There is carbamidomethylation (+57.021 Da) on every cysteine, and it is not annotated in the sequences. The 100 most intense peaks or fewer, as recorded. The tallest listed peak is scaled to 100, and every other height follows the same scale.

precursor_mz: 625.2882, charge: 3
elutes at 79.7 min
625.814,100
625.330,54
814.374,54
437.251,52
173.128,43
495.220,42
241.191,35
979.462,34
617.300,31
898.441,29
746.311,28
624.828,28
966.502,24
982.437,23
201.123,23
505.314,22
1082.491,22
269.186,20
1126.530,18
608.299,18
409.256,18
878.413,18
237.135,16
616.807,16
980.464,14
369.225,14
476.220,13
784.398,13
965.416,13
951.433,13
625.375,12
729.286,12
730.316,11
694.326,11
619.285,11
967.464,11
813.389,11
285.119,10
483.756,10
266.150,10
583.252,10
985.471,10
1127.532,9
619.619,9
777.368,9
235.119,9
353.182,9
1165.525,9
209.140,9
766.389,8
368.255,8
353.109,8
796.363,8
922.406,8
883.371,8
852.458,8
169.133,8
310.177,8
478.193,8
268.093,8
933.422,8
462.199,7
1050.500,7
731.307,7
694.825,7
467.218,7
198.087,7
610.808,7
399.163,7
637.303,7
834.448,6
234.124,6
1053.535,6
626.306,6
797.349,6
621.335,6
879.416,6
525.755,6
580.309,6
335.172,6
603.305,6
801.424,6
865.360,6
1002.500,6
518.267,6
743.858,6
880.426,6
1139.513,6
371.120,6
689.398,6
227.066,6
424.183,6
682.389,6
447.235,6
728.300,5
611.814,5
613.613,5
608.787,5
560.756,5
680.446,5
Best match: QDGSVNFFTTW[+15.9949]QHYK (prob. 40%); alternatively anything else (prob. 60%)
Observed mass: 1872.843 Da
Peak identities: b2-17 (227.066), y2 (310.177), b4-17 (371.120), y3 (447.235), b6-18 (583.252), precursor-18^3+ (619.285), precursor-18^3+ 13C (619.619), y9^2+ (637.303), y10^2+ (694.326), y10^2+ 13C (694.825), b7-18 (730.316), y11^2+ (743.858), y5 (777.368), y6 (878.413), y6 13C (879.416), y6 13C2 (880.426), y7 (979.462), y7 13C (980.464), y8 (1126.530), y8 13C (1127.532)

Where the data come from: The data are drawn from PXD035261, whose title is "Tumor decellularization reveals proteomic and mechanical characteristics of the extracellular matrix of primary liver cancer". The sample was prepared from Homo sapiens. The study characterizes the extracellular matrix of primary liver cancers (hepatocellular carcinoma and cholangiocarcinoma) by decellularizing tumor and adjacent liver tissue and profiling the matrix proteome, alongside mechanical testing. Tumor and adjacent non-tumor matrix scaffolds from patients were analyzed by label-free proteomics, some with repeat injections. Cleavage enzyme: trypsin. Run on Orbitrap Fusion Lumos, fragmented with HCD.